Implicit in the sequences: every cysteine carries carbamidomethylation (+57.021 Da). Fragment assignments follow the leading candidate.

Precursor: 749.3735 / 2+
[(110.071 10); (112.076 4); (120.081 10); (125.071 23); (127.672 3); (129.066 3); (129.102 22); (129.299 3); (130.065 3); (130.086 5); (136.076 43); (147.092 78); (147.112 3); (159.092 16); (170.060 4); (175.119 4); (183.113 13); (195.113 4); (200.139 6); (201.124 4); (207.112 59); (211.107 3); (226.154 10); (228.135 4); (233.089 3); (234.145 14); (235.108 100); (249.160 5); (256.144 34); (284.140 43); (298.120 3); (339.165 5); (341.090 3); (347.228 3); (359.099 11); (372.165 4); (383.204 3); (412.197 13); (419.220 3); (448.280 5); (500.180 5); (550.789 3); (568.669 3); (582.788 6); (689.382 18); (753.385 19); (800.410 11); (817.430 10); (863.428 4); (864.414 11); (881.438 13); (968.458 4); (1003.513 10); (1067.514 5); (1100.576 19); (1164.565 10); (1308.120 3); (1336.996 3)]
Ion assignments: 147.112 is y1 +K, 234.145 is y2 +S, 347.228 is y3 +L, 448.280 is y4 +T, 753.385 is y7 +GTM[Oxidation], 881.438 is y8 +Q, 1067.514 is y9 +W, 1164.565 is y10 +P, 582.788 is y10(2+), 235.108 is b2 +YA, 129.102 is y1-18, 130.086 is y1-17, 689.382 is y7-64, 863.428 is y8-18, 864.414 is y8-17, 1003.513 is y9-64, 1100.576 is y10-64, 550.789 is y10-64(2+), 207.112 is a2, 183.113 is internal LS-18, 201.124 is internal LS, 256.144 is internal PW-28, 284.140 is internal PW, 372.165 is internal WQG, 383.204 is internal VPW, 412.197 is internal PWQ, 136.076 is Y immonium, 159.092 is W immonium
Top candidate: YAVPWQGTM[Oxidation]TLSK
Posterior probability: 99%
Modifications: oxidation on M9
Share of listed intensity explained: 68%
Cleavages seen: 9 of 12
Taxon: Homo sapiens
Order not shown by the fragments: Y1-A2, G7-M9

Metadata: Species sampled: Homo sapiens. Sample conditions: strain: primary adipose-derived stem cells; medium: StemPro E8 serum- and albumin-free medium; time: 24 h preconditioning; method: nanoUPLC C18 reversed phase, Q Exactive Plus, positive mode, label-free. Spectra were acquired by HCD fragmentation.